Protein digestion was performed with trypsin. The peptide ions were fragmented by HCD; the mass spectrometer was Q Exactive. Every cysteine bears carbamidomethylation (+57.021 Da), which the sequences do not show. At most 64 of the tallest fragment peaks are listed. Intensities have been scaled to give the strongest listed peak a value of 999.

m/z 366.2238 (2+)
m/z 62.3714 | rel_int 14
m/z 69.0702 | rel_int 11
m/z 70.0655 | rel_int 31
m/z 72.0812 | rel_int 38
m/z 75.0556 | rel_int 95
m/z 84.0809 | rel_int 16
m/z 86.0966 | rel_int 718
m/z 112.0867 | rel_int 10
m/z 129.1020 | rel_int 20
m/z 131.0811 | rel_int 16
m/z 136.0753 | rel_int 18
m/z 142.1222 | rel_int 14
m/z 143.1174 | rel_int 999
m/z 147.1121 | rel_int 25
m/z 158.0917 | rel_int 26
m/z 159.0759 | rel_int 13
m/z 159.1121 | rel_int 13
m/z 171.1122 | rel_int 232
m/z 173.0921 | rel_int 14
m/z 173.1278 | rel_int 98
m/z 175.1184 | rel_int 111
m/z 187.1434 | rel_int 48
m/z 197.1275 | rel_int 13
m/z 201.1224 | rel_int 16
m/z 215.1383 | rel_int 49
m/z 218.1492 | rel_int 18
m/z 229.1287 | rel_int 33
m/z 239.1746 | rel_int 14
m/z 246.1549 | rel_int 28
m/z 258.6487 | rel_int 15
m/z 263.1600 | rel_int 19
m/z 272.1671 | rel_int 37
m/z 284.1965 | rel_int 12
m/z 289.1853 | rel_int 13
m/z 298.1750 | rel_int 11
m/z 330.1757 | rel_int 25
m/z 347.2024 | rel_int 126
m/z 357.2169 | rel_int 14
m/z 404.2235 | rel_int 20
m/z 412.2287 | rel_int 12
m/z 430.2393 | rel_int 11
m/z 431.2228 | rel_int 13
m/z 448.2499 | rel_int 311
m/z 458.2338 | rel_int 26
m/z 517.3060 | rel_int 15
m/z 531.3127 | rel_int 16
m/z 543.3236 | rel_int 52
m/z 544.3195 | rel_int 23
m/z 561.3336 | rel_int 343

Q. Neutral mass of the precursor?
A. 730.433 Da = 2 × (m/z − 1.00728).

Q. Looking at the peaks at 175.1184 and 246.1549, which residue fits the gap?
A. For a gap of 71.0365, the match is alanine (A), with residue mass 71.0371.

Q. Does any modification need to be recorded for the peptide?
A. None.

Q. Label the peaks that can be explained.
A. L/I immonium at 86.0966, R-NH3 immonium at 112.0867, a2+ at 143.1174, y1-NH3+ at 158.0917, b2+ at 171.1122, int TA at 173.0921, y1+ at 175.1184, int LT-CO at 187.1434, int LT-H2O at 197.1275, int LT at 215.1383, y2-NH3+ at 229.1287, y2+ at 246.1549, y5-H2O++ at 272.1671, b3+ at 284.1965, y3-NH3+ at 330.1757, y3+ at 347.2024, precursor-H2O++ at 357.2169, y4-H2O+ at 430.2393, y4-NH3+ at 431.2228, y4+ at 448.2499, y5-H2O+ at 543.3236, y5+ at 561.3336

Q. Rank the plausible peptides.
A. GILTTAR
Probability correct: 99%

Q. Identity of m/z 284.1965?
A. m/z 284.1965 is assigned as b3+, that is, the first 3 residues (GIL), charge 1+.

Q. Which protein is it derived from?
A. Fatty acid synthase subunit alpha (FAS2, P19097), residues 1424 to 1430.

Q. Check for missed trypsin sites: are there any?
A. Count: 0.